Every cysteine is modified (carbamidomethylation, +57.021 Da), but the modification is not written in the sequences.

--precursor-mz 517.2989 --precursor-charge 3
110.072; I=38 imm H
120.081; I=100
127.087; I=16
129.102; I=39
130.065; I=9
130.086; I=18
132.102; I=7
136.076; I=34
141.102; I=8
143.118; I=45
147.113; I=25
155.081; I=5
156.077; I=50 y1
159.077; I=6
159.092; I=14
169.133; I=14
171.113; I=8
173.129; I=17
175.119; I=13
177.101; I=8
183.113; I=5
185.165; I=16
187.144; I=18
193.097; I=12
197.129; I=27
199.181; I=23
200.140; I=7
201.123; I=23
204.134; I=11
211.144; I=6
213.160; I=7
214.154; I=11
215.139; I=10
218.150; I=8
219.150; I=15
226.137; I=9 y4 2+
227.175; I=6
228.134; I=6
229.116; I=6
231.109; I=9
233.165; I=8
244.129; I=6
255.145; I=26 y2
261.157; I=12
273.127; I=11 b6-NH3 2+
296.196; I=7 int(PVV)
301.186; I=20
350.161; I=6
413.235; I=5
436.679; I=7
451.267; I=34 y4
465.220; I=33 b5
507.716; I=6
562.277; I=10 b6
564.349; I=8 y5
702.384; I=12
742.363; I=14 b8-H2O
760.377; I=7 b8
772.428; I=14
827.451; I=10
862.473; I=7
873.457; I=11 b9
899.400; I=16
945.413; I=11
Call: AAHANPPTLLLPVVH (confidence 99%)
Calculated monoisotopic mass: 1548.8776 Da
Intensity explained: 25%
Cleavages seen: 8 of 14
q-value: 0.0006
Source protein: Mannosyl-oligosaccharide glucosidase (Mogs, Q80UM7)
Residues: 504-518
Stretches of unproven order: A1-N5, P7-T8, P12-V13

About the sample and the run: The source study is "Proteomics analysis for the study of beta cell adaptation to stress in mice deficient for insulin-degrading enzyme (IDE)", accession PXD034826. Sample organism: Mus musculus. Sample conditions: strain: NOD; material: pancreatic islets. The protease used was trypsin. Measured on timsTOF. Processing: isotope clusters collapsed and converted to charge 1; other peaks left as measured.